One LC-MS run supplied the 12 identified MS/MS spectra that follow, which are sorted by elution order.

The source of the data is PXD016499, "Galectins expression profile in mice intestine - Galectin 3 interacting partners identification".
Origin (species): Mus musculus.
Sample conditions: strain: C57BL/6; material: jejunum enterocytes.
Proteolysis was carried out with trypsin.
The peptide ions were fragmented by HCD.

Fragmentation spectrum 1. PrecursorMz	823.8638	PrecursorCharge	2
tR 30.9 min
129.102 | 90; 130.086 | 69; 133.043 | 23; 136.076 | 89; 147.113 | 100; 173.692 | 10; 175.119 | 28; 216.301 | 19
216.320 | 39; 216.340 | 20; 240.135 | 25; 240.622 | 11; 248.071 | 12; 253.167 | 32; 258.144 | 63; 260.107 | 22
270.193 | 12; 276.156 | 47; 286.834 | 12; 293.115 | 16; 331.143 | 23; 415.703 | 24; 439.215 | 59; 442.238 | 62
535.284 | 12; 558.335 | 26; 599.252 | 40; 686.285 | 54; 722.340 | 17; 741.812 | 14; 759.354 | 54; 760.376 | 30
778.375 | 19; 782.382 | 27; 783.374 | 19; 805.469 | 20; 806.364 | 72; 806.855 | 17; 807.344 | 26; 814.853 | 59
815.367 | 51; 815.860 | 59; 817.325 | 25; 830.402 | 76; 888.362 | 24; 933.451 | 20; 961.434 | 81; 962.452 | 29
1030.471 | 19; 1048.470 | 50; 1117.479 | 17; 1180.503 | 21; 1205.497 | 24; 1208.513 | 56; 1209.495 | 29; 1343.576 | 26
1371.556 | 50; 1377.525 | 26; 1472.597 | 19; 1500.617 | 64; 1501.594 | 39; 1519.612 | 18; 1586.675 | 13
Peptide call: LRGDTSEAMSC[Carbamidomethyl]YEK [confident]
Precursor error: +3.3 ppm; Bond coverage: 9 of 13; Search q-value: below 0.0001; Source protein: Interferon induced protein with tetratricopeptide repeats 1B like 2 (Ifit1bl2, Q3U687); Protein positions: 441-454; Organism: Mus musculus; Measured neutral mass: 1645.713 Da
Peak assignments: 147.113 y1 +K, 276.156 y2 +E, 439.215 y3 +Y, 599.252 y4 +C[Carbamidomethyl], 686.285 y5 +S, 817.325 y6 +M, 888.362 y7 +A, 1205.497 y10 +TSE, 1377.525 y12 +GD, 270.193 b2 +LR, 442.238 b4 +GD, 759.354 b7 +TSE, 830.402 b8 +A, 415.703 b8^2+, 961.434 b9 +M, 1048.470 b10 +S, 1208.513 b11 +C[Carbamidomethyl], 1371.556 b12 +Y, 1500.617 b13 +E, 129.102 y1-H2O, 130.086 y1-NH3, 258.144 y2-H2O, 253.167 b2-NH3, 1030.471 b10-H2O, 741.812 b13-H2O^2+, 933.451 a9, 1180.503 a11, 1343.576 a12, 814.853 precursor-H2O^2+, 248.071 int SC[Carbamidomethyl], 293.115 int YE, 133.043 C(cam) immonium, 136.076 Y immonium

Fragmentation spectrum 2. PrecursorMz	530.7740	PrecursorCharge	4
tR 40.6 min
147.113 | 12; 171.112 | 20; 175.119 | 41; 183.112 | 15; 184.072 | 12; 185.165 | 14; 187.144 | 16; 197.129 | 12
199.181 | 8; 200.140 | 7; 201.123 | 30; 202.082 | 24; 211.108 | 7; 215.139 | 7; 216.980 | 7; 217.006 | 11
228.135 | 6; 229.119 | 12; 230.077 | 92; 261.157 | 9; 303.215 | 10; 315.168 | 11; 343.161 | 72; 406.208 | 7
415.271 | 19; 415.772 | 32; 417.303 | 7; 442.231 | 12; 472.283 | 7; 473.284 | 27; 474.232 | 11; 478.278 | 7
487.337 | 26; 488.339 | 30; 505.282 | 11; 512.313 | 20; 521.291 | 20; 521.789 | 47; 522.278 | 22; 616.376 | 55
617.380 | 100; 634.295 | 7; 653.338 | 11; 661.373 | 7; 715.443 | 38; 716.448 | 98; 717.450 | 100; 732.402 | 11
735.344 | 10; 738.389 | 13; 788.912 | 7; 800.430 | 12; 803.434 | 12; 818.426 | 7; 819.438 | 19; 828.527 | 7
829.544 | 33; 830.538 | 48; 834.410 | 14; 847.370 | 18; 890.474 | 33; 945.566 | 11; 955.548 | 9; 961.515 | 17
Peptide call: EVVDTTGLNQSHLSQHLNK [fairly confident]
Precursor error: +0.5 ppm; Bond coverage: 6 of 18; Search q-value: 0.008; Source protein: Hepatocyte nuclear factor 1-alpha (Hnf1a, P22361); Protein positions: 132-150; Organism: Mus musculus; Measured neutral mass: 2119.067 Da
Peak assignments: 147.113 y1 +K, 261.157 y2 +N, 653.338 y11^2+, 738.389 y13^2+ +GL, 788.912 y14^2+ +T, 229.119 b2 +EV, 211.108 b2-H2O, 201.123 a2
Apparently also in the isolation window: NDLVEALKR [z=2] - 175.119 y1, 230.077 b2, 303.215 y2, 343.161 b3, 442.231 b4, 487.337 y4, 616.376 y5, 715.443 y6, 828.527 y7

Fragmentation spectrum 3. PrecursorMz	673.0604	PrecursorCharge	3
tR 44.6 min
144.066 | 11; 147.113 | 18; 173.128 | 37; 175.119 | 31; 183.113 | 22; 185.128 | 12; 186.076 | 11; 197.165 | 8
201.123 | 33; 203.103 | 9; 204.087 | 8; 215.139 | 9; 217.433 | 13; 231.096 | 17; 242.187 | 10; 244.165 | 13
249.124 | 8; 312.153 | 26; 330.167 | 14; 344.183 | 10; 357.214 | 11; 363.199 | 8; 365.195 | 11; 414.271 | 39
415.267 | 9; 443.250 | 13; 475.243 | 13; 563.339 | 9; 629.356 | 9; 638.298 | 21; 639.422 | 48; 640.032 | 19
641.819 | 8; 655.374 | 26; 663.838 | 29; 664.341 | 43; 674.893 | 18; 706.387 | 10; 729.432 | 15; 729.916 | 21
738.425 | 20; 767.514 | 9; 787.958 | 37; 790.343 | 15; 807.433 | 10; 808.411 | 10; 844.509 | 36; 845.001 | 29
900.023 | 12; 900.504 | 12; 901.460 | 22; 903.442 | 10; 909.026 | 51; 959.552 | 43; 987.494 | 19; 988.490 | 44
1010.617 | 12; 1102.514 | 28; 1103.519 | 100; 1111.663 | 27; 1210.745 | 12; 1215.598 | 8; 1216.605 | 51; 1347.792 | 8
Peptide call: VTELVQHVTGWKPKPGLK [confident]
Precursor error: +3.6 ppm; Bond coverage: 13 of 17; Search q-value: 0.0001; Source protein: Ubiquitin-like modifier-activating enzyme 7 (Uba7, Q9DBK7); Protein positions: 936-953; Organism: Mus musculus; Measured neutral mass: 2016.159 Da
Peak assignments: 147.113 y1 +K, 414.271 y4 +PGL, 639.422 y6 +PK, 767.514 y7 +K, 1010.617 y9 +GW, 1111.663 y10 +T, 1210.745 y11 +V, 1347.792 y12 +H, 738.425 y13^2+ +Q, 787.958 y14^2+ +V, 844.509 y15^2+ +L, 563.339 y15^3+, 909.026 y16^2+ +E, 959.552 y17^2+ +T, 640.032 y17^3+, 201.123 b2 +VT, 330.167 b3 +E, 443.250 b4 +L, 807.433 b7 +VQH, 729.432 y13-H2O^2+, 729.916 y13-NH3^2+, 900.023 y16-H2O^2+, 900.504 y16-NH3^2+, 183.113 b2-H2O, 312.153 b3-H2O, 173.128 a2, 203.103 int TE-CO, 231.096 int TE, 344.183 int TEL, 365.195 int VQH
Apparently also in the isolation window: KLDSGGFYITSR [z=2] - 175.119 y1, 242.187 b2, 357.214 b3, 363.199 y3, 987.494 y9, 1102.514 y10, 1215.598 y11

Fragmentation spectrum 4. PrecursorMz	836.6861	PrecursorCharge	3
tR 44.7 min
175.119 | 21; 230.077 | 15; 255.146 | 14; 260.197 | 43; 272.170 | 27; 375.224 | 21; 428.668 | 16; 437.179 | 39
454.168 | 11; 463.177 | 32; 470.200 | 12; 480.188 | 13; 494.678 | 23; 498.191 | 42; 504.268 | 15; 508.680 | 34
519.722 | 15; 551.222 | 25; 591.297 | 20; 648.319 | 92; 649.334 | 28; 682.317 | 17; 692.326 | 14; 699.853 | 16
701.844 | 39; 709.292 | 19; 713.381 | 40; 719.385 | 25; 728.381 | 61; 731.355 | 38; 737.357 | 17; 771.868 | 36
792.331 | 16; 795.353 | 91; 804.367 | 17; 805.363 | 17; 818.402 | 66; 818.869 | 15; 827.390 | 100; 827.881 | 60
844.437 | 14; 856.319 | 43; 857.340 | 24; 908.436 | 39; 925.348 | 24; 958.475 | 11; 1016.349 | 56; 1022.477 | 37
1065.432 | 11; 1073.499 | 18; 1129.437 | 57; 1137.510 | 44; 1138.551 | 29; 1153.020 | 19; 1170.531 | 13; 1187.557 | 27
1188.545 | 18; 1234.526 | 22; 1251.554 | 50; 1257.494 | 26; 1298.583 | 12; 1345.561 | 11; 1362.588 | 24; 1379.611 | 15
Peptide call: DGTSHPNM[Oxidation]C[Carbamidomethyl]LQNDNLM[Oxidation]GSEDLK [confident]
Precursor error: +0.1 ppm; Bond coverage: 15 of 21; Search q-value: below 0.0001; Source protein: Pyrethroid hydrolase Ces2e (Ces2e, Q8BK48); Protein positions: 87-108; Organism: Mus musculus; Measured neutral mass: 2507.036 Da
Peak assignments: 260.197 y2 +LK, 375.224 y3 +D, 504.268 y4 +E, 591.297 y5 +S, 648.319 y6 +G, 795.353 y7 +M[Oxidation], 908.436 y8 +L, 1022.477 y9 +N, 1137.510 y10 +D, 1251.554 y11 +N, 1379.611 y12 +Q, 498.191 b5, 709.292 b7 +PN, 856.319 b8 +M[Oxidation], 428.668 b8^2+, 1016.349 b9 +C[Carbamidomethyl], 508.680 b9^2+, 1129.437 b10 +L, 1257.494 b11 +Q, 857.340 b15^2+, 731.355 y7-CH4SO, 844.437 y8-CH4SO, 958.475 y9-CH4SO, 1187.557 y11-CH4SO, 1234.526 y11-NH3, 1362.588 y12-NH3, 480.188 b5-H2O, 1065.432 b10-CH4SO, 470.200 a5, 230.077 int ND

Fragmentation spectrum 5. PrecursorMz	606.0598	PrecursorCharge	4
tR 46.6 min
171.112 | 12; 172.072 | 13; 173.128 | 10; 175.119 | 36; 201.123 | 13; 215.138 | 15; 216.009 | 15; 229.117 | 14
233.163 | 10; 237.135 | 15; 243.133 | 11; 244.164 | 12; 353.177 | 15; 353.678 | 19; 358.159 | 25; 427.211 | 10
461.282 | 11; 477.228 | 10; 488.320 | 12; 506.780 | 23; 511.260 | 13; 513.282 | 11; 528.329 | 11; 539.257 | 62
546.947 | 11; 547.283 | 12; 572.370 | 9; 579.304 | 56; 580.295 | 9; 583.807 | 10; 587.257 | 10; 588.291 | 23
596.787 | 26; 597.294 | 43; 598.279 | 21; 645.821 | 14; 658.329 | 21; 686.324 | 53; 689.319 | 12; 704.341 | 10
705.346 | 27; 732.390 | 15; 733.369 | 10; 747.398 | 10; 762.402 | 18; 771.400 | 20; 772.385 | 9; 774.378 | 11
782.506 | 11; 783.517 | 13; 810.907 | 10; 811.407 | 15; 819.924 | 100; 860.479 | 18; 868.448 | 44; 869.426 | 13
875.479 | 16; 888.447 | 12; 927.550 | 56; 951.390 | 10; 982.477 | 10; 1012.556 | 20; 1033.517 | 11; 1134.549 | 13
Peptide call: HVSSGAFPPSTNEHLKEDLSLR [fairly confident]
Precursor error: +0.7 ppm; Bond coverage: 9 of 21; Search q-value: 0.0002; Source protein: Glutaredoxin-3 (Glrx3, Q9CQM9); Protein positions: 117-138; Organism: Mus musculus; Measured neutral mass: 2420.210 Da
Peak assignments: 175.119 y1 +R, 488.320 y4 +LSL, 732.390 y6 +ED, 860.479 y7 +K, 771.400 y13^2+, 819.924 y14^2+ +P, 546.947 y14^3+, 868.448 y15^2+ +P, 579.304 y15^3+, 237.135 b2 +HV, 539.257 b6, 686.324 b7 +F, 762.402 y13-H2O^2+, 810.907 y14-H2O^2+, 811.407 y14-NH3^2+, 511.260 a6, 658.329 a7, 358.159 int EDL, 547.283 y14^3+ 13C

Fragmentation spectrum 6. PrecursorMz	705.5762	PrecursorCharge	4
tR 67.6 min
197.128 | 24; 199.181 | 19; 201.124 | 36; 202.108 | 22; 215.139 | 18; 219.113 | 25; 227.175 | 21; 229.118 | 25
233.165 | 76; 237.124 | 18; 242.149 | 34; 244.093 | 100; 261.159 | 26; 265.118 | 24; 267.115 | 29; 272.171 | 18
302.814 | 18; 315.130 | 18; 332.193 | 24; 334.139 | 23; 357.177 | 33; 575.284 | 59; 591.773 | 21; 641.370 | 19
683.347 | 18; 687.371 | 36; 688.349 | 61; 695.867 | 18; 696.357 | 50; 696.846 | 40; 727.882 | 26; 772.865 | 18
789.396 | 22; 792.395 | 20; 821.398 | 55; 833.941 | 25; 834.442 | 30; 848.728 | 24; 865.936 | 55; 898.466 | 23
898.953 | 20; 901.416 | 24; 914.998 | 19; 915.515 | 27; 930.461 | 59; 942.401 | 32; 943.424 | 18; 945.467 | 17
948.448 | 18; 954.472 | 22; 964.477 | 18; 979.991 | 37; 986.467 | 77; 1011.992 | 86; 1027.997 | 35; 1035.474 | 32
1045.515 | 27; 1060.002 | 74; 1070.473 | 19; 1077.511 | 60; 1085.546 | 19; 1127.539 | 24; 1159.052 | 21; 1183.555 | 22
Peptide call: DAGASTYMYEFEYRPSFVSAM[Oxidation]RPK [fairly confident]
Precursor error: +0.9 ppm; Bond coverage: 9 of 23; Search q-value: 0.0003; Source protein: Carboxylesterase 1D (Ces1d, Q8VCT4); Protein positions: 437-460; Organism: Mus musculus; Measured neutral mass: 2818.276 Da
Peak assignments: 727.882 y12^2+, 792.395 y13^2+ +E, 865.936 y14^2+ +F, 930.461 y15^2+ +E, 1011.992 y16^2+ +Y, 1077.511 y17^2+ +M, 1159.052 y18^2+ +Y, 244.093 b3 +DAG, 315.130 b4 +A, 641.370 y6-CH4SO, 688.349 y6-NH3, 833.941 y14-CH4SO^2+, 898.466 y15-CH4SO^2+, 979.991 y16-CH4SO^2+, 1045.515 y17-CH4SO^2+, 834.442 y14-CH4SO^2+ 13C

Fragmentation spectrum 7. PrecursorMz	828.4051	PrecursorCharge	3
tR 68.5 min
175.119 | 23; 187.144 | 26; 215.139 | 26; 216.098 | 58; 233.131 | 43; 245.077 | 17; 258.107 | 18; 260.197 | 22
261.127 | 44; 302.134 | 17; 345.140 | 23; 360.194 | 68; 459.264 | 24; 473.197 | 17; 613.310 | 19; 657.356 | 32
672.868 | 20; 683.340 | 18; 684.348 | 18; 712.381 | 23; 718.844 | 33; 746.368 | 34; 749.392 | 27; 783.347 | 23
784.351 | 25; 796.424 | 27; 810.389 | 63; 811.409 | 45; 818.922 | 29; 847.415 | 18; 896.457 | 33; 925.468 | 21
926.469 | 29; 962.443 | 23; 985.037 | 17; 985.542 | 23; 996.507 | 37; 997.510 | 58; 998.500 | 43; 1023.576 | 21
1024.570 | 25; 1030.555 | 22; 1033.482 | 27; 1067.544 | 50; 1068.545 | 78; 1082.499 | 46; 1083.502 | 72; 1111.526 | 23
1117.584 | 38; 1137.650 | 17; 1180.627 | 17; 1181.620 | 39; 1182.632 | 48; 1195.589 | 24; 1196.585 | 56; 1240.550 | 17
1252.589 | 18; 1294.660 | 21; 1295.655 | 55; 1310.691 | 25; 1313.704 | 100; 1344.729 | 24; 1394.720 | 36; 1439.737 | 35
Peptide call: DEVTC[Carbamidomethyl]VGHIIGAVVADTPEHAHR [fairly confident]
Precursor error: -3.6 ppm; Bond coverage: 7 of 22; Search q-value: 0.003; Source protein: Xanthine dehydrogenase/oxidase (Xdh, Q00519); Protein positions: 661-683; Organism: Mus musculus; Measured neutral mass: 2482.193 Da
Peak assignments: 175.119 y1 +R, 746.368 y6, 847.415 y7 +T, 962.443 y8 +D, 1033.482 y9 +A, 245.077 b2 +DE, 1252.589 b12

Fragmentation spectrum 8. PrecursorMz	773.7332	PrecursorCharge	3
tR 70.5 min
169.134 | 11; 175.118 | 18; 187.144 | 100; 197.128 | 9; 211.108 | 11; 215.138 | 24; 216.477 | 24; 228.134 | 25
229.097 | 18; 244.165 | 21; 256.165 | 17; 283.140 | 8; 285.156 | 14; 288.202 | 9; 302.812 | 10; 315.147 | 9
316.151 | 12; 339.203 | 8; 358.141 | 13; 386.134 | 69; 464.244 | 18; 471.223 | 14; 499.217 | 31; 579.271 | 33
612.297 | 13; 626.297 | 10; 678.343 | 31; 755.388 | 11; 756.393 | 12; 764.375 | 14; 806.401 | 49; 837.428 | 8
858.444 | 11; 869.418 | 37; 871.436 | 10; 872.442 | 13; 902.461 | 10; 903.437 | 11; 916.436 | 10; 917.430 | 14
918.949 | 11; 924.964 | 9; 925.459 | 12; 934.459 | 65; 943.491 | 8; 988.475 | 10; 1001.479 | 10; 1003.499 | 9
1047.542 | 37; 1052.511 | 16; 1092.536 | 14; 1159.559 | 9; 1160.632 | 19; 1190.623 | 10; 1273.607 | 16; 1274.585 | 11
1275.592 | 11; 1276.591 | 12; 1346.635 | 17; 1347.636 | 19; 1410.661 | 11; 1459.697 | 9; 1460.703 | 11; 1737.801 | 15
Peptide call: VQGVVVPMVHNGYGFFYHIR [fairly confident]
Precursor error: -0.2 ppm; Bond coverage: 9 of 19; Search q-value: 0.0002; Source protein: Peroxisomal carnitine O-octanoyltransferase (Crot, Q9DC50); Protein positions: 551-570; Organism: Mus musculus; Measured neutral mass: 2318.178 Da
Peak assignments: 175.118 y1 +R, 288.202 y2 +I, 1159.559 y9, 1273.607 y10 +N, 1410.661 y11 +H, 1737.801 y14 +PMV, 869.418 y14^2+, 918.949 y15^2+ +V, 228.134 b2 +VQ, 285.156 b3 +G, 1160.632 b11, 211.108 b2-NH3

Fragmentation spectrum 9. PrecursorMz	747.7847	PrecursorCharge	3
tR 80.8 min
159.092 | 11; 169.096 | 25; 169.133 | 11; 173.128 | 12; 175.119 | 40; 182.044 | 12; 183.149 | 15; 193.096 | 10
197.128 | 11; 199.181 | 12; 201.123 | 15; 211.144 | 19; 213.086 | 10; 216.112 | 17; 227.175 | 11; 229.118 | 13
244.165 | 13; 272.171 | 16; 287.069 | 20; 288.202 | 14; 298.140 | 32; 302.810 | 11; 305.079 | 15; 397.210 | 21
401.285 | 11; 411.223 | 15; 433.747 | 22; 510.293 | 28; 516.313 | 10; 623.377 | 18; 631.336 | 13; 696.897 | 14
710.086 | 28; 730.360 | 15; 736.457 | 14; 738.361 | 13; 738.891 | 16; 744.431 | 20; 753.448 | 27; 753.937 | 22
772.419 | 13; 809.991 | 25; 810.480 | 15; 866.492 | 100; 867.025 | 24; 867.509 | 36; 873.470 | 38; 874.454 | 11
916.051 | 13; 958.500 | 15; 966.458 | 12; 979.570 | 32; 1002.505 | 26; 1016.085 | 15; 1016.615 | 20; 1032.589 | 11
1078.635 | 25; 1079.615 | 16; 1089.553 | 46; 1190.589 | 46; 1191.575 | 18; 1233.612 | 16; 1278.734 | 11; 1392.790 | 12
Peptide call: IPAEVLILNSIVLPHKELSR [confident]
Precursor error: +3.0 ppm; Bond coverage: 12 of 19; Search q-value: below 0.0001; Source protein: Mannose-1-phosphate guanylyltransferase regulatory subunit alpha (Gmppa, Q922H4); Protein positions: 393-412; Organism: Mus musculus; Measured neutral mass: 2240.332 Da
Peak assignments: 175.119 y1 +R, 866.492 y7, 433.747 y7^2+, 979.570 y8 +L, 1078.635 y9 +V, 1278.734 y11 +SI, 1392.790 y12 +N, 696.897 y12^2+, 753.448 y13^2+ +L, 809.991 y14^2+ +I, 916.051 y16^2+ +VL, 1016.085 y18^2+ +AE, 710.086 y19^3+ +P, 211.144 b2 +IP, 411.223 b4 +AE, 510.293 b5 +V, 623.377 b6 +L, 736.457 b7 +I, 744.431 y13-H2O^2+, 1032.589 b10-H2O, 183.149 a2, 298.140 int PAE, 397.210 int PAEV

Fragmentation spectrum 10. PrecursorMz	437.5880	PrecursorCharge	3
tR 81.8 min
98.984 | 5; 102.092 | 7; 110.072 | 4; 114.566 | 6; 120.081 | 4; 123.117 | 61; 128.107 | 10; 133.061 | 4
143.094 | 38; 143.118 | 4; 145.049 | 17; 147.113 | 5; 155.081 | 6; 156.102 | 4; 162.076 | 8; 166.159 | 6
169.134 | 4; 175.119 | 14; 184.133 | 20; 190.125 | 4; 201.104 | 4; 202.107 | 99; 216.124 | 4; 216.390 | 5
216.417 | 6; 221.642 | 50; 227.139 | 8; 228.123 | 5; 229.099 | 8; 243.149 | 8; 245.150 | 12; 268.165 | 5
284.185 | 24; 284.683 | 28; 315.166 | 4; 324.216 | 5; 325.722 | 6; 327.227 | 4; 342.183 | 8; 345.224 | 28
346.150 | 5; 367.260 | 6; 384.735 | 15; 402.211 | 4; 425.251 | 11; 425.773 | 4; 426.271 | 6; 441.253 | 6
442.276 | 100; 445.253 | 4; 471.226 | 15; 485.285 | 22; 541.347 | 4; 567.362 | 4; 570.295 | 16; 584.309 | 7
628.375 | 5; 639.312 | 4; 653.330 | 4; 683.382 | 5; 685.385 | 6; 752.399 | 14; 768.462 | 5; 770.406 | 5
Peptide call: VPMLELSVPGIR [confident]
Precursor error: -0.5 ppm; Bond coverage: 7 of 11; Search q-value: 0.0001; Source protein: Sulfotransferase 1B1 (Sult1b1, Q9QWG7); Protein positions: 79-90; Organism: Mus musculus; Measured neutral mass: 1309.742 Da
Peak assignments: 175.119 y1 +R, 345.224 y3 +GI, 442.276 y4 +P, 221.642 y4^2+, 541.347 y5 +V, 628.375 y6 +S, 441.253 b4, 570.295 b5 +E, 683.382 b6 +L, 770.406 b7 +S, 425.251 y4-NH3, 752.399 b7-H2O, 169.134 a2, 268.165 int PGI, 342.183 int PML, 471.226 int PMLE, 584.309 int PMLEL

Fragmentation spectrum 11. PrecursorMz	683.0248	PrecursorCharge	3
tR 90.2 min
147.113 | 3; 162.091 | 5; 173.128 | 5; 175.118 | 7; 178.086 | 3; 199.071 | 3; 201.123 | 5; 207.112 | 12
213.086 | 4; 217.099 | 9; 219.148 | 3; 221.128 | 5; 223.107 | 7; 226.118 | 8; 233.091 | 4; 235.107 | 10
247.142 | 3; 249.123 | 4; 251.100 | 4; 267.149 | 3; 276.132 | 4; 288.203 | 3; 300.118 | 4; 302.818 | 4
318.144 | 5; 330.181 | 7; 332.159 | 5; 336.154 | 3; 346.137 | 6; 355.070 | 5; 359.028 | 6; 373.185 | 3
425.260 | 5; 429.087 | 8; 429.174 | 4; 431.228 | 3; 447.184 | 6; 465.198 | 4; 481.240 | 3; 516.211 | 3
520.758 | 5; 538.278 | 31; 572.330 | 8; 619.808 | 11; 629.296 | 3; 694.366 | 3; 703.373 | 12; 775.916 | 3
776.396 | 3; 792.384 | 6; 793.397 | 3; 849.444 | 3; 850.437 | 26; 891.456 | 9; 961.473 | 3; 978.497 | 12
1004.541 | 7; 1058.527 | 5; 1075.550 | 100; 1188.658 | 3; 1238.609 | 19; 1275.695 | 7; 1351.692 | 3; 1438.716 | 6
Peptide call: YSVFFQSLAIVEQEMKK [fairly confident]
Precursor error: +1.4 ppm; Bond coverage: 9 of 16; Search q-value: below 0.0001; Source protein: 26S proteasome non-ATPase regulatory subunit 6 (Psmd6, Q99JI4); Protein positions: 268-284; Organism: Mus musculus; Measured neutral mass: 2046.053 Da
Peak assignments: 147.113 y1 +K, 792.384 y6, 891.456 y7 +V, 1004.541 y8 +I, 1188.658 y10 +LA, 1275.695 y11 +S, 775.916 y13^2+ +FQ, 849.444 y14^2+ +F, 251.100 b2 +YS, 233.091 b2-H2O, 332.159 b3-H2O, 223.107 a2
Apparently also in the isolation window: FSETFSLYPQFMFHLR [z=3] - 175.118 y1, 235.107 b2, 288.203 y2, 425.260 y3, 465.198 b4, 572.330 y4, 850.437 y6, 978.497 y7, 1075.550 y8, 1238.609 y9, 1351.692 y10, 1438.716 y11

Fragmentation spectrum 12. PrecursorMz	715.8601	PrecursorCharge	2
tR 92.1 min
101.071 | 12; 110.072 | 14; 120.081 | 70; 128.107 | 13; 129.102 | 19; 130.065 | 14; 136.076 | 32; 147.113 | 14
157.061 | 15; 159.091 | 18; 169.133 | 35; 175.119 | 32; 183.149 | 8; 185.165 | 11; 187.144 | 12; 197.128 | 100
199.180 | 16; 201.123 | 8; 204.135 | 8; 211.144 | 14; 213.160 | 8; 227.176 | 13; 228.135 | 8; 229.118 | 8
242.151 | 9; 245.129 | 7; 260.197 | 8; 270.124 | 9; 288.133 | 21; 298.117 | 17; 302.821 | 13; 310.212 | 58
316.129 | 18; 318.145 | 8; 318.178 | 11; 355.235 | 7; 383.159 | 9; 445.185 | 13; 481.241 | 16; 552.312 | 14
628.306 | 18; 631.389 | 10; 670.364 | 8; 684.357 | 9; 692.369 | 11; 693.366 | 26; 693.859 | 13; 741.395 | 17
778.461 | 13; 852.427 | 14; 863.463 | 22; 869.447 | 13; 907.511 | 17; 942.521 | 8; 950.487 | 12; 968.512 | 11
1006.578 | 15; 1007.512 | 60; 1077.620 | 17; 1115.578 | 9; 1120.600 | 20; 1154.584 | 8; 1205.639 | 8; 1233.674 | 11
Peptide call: EWFVQLFYNGK [confident]
Precursor error: +1.8 ppm; Bond coverage: 9 of 10; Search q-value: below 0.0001; Source protein: Lysophosphatidic acid phosphatase type 6 (Acp6, Q8BP40); Protein positions: 363-373; Organism: Mus musculus; Measured neutral mass: 1429.706 Da
Peak assignments: 147.113 y1 +K, 204.135 y2 +G, 318.178 y3 +N, 481.241 y4 +Y, 628.306 y5 +F, 741.395 y6 +L, 869.447 y7 +Q, 968.512 y8 +V, 1115.578 y9 +F, 316.129 b2 +EW, 950.487 b7, 129.102 y1-H2O, 852.427 y7-NH3, 298.117 b2-H2O, 445.185 b3-H2O, 288.133 a2, 101.071 Q immonium, 120.081 F immonium, 136.076 Y immonium, 159.091 W immonium
Apparently also in the isolation window: ILQAVEFPFLVR [z=2] - 175.119 y1, 227.176 b2, 355.235 b3, 778.461 y6, 907.511 y7, 1006.578 y8